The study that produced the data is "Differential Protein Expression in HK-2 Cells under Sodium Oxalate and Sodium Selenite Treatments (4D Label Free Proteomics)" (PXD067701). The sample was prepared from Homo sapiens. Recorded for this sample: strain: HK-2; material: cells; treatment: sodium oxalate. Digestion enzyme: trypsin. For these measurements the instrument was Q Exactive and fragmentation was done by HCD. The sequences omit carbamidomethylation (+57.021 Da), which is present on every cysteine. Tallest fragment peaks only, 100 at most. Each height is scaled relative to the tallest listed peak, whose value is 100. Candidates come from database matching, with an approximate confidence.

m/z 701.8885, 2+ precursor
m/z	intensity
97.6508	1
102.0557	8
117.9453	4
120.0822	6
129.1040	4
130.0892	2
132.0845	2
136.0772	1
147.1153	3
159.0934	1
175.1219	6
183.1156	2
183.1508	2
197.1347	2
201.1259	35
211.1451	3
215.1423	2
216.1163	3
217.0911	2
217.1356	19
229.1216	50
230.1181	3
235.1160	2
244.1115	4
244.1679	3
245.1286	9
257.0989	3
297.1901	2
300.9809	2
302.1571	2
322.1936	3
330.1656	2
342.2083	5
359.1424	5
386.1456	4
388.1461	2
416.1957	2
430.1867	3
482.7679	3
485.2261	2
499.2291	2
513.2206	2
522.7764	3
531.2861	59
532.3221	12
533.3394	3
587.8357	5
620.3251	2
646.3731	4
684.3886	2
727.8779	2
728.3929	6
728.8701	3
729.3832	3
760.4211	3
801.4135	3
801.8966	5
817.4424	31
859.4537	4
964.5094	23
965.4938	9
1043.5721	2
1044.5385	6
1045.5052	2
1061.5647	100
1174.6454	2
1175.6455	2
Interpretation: DIIPFGNNPIFR - 99%
Modifications: none | Formula: C66H99N17O17 | Precursor mass error: +15.6 ppm | Intensity explained: 71% | Cleavages seen: 9 of 11 | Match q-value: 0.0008 | Protein: Delta(24)-sterol reductase (DHCR24, Q15392) | Taxon: Homo sapiens | Observed mass: 1401.762 Da | Specificity: one end was not made by the enzyme
Peak identities: 120.0822: immonium F; 175.1219: y1; 183.1508: int IP-CO; 201.1259: a2; 211.1451: int IP; 229.1216: b2; 322.1936: y2; 342.2083: b3; 416.1957: int PFGN; 482.7679: y8++; 522.7764: y9-NH3++; 531.2861: y9++; 532.3221: y4; 587.8357: y10++; 646.3731: y5; 760.4211: y6; 817.4424: y7; 964.5094: y8; 1044.5385: y9-NH3; 1061.5647: y9; 1174.6454: y10; 1175.6455: y10 M+1